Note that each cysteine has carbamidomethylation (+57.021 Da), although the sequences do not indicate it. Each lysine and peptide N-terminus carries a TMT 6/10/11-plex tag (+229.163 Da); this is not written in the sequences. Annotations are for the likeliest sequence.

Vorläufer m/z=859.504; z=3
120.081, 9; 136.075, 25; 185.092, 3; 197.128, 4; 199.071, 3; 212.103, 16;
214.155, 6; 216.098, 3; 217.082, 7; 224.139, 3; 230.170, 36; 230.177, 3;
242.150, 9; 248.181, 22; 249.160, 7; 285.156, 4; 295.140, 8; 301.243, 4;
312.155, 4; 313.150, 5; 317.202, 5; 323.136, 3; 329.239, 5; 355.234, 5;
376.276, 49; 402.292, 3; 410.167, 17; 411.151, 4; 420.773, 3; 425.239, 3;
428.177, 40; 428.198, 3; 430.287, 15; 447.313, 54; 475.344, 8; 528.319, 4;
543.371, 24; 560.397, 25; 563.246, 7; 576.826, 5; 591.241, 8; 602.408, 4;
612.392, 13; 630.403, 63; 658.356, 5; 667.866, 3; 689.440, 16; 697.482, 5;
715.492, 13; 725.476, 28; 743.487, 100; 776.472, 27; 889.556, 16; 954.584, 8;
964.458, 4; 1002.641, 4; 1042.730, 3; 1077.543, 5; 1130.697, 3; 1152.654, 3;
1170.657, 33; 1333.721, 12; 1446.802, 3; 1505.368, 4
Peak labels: 376.276 y1 +K | 447.313 y2 +A | 560.397 y3 +I | 689.440 y4 +E | 776.472 y5 +S | 889.556 y6 +L | 1002.641 y7 +L | 1130.697 y8 +Q | 317.202 b1 +S | 430.287 b2 +L | 543.371 b3 +L | 630.403 b4 +S | 743.487 b5 +L | 954.584 b7 +PN | 1170.657 b9 +TD | 1333.721 b10 +Y | 1446.802 b11 +I | 612.392 b4-H2O | 725.476 b5-H2O | 1152.654 b9-H2O | 402.292 a2 | 602.408 a4 | 715.492 a5 | 199.071 int TD-H2O | 212.103 int PN | 214.155 int IQ-CO | 216.098 int NT | 217.082 int TD | 242.150 int IQ | 295.140 int PNT-H2O | 313.150 int PNT | 355.234 int IQL | 428.177 int PNTD | 591.241 int PNTDY | 136.075 immonium Y | 230.170 intact tag
Suggested sequence: SLLSLPNTDYIQLLSEIAK
Estimated confidence: confident, 99%
Alternative assignments: none in contention
Elemental formula: C112[13C]8H200N24[15N]2O35 | Theoretical neutral mass: 2575.4879 Da | Bond coverage: 16 of 18 | Protein: Interferon-inducible double-stranded RNA-dependent protein kinase activator A (Prkra, Q4V8C7) | Protein positions: 232-250 | Measured neutral mass: 2575.490 Da | Order taken from the database: P6-N7, T8-D9

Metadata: This one is from Rattus norvegicus. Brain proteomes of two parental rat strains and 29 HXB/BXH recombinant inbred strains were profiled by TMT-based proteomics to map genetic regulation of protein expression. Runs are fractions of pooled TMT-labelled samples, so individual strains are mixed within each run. Experimental condition: material: whole brain. Peptides were generated by digestion with trypsin. Spectra were recorded on Orbitrap Fusion using HCD fragmentation.